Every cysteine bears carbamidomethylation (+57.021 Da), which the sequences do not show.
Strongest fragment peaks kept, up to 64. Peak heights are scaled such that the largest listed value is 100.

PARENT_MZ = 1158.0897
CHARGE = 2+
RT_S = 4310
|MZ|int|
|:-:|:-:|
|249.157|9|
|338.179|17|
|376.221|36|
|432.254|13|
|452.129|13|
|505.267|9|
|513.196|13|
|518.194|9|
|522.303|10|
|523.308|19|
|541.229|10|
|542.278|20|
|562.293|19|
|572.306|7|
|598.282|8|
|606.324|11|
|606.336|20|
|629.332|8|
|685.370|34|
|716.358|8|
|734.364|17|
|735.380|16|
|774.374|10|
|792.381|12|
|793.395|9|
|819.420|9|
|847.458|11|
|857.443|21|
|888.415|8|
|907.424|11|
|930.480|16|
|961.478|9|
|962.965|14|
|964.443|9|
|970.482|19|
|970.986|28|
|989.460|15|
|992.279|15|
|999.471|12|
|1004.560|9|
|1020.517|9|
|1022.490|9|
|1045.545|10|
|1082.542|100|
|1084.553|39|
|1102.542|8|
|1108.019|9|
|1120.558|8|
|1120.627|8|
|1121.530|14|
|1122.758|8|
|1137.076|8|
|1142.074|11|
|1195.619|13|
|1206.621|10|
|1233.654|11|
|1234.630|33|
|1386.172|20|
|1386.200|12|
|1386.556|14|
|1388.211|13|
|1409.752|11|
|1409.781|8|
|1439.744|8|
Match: YIVETQGDTLLPHYYALYR - 0.99
Modified residues: none
Chemical formula: C109H159N25O31
Monoisotopic mass: 2314.1634 Da
Bonds covered: 10 of 18
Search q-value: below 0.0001
Residues whose order the peaks leave open: Y1-V3, G7-D8, T9-L10, P12-Y14, A16-L17, Y18-R19
Interpreted peaks: [(338.179, "y2 +YR"), (522.303, "y4 +AL"), (685.370, "y5 +Y"), (1082.542, "y8 +PHY"), (1195.619, "y9 +L"), (1409.752, "y11 +TL"), (970.482, "y16++"), (376.221, "b3 +YIV"), (505.267, "b4 +E"), (606.324, "b5 +T"), (734.364, "b6 +Q"), (1120.558, "b10"), (1233.654, "b11 +L"), (961.478, "y16-H2O++"), (716.358, "b6-H2O"), (774.374, "b7-NH3"), (888.415, "b8-H2O"), (989.460, "b9-H2O"), (1102.542, "b10-H2O"), (249.157, "a2"), (970.986, "y16++ isotope")]

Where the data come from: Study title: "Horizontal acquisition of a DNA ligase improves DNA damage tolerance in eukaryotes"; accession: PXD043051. The sample analysed here came from Adineta vaga. The peptides result from digestion with trypsin. Spectrometer: timsTOF Pro.